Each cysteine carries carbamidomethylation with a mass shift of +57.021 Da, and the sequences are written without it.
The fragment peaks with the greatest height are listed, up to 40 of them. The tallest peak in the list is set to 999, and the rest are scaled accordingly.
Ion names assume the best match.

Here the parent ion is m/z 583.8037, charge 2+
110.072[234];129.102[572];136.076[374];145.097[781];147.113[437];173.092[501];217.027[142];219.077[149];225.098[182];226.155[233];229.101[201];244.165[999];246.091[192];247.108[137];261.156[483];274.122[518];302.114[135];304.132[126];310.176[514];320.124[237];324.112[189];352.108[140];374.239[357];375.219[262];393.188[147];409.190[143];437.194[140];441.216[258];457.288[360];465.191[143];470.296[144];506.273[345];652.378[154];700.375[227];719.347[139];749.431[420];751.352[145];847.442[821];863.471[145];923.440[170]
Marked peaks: y1+ +K = 147.113; y2+ +P = 244.165; y6+ = 652.378; y7+ +P = 749.431; y7++ = 375.219; y8+ +N = 863.471; b2+ +TA = 173.092; b3+ +M = 304.132; b9+ = 923.440; y1-H2O+ = 129.102; y2-H2O+ = 226.155; a2+ = 145.097; int. PHSA = 393.188; int. PHSAI = 506.273; immonium H = 110.072
Best match: TAMNPHSAIPK
Confidence in the match: very high
Could also be: none close
Mods: none | Molecular formula: C50H83N15O15S | Precursor mass error: +1.3 ppm | Matched intensity: 46% | From protein: Mitochondrial Rho GTPase (A0A0F7STS0) | Protein positions: 578-588 | Species: Phaffia rhodozyma | Stretches of unproven order: T1-A2, H6-I9

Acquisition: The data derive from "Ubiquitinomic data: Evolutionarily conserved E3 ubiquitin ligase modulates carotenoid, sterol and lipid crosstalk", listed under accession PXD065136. The sample was sourced from Phaffia rhodozyma. The digest was prepared with trypsin. Instrument and fragmentation method: Q Exactive HF-X, HCD.